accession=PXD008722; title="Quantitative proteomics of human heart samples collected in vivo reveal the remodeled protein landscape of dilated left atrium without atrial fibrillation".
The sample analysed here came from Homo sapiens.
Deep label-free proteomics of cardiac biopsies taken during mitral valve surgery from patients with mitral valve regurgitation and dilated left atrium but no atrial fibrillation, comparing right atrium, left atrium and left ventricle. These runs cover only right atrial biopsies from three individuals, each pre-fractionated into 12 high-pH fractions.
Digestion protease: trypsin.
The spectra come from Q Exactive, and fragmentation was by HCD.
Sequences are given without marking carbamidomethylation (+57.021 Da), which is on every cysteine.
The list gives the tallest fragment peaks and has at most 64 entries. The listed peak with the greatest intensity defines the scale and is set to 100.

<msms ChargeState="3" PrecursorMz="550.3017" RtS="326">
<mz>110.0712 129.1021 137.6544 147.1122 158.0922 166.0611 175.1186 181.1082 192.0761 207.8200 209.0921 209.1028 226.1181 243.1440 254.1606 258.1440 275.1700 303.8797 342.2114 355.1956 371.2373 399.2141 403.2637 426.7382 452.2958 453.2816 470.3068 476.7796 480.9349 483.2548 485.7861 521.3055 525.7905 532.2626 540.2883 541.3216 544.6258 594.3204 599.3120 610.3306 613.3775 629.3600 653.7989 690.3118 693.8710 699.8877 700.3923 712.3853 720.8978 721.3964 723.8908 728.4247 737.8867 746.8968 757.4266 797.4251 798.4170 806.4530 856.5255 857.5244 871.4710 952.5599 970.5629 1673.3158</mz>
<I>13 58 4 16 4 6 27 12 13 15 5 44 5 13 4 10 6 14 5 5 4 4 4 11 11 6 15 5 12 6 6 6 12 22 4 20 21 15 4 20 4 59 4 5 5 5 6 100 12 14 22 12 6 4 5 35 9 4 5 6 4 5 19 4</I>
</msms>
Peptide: AHPRHPRPAAQPSAR
Estimated confidence: 90%
PTMs: none; Theoretical neutral mass: 1647.8818 Da; Error: +0.9 ppm; Matched intensity: 45%; Backbone bonds with an ion: 6 of 14; Source protein: Mitochondrial carrier homolog 1 (MTCH1, Q9NZJ7); Protein positions: 49-63; Protein's organism: Homo sapiens; Order taken from the database: A1-H2, P3-R4, P6-R7, P8-Q11, P12-A14
Ion assignments: 110.0712: imm. H; 158.0922: y1-NH3; 175.1186: y1; 181.1082: a2; 209.1028: b2; 226.1181: internal QP; 254.1606: internal PR; 399.2141: y8^2+; 426.7382: b7^2+; 480.9349: y13^3+; 525.7905: y10^2+; 540.2883: y5-H2O; 544.6258: prec-NH3^3+; 594.3204: y11^2+; 599.3120: b5; 610.3306: b11^2+; 712.3853: y13-NH3^2+; 720.8978: y13^2+; 721.3964: y13^2+ 13C; 737.8867: b14^2+; 797.4251: y8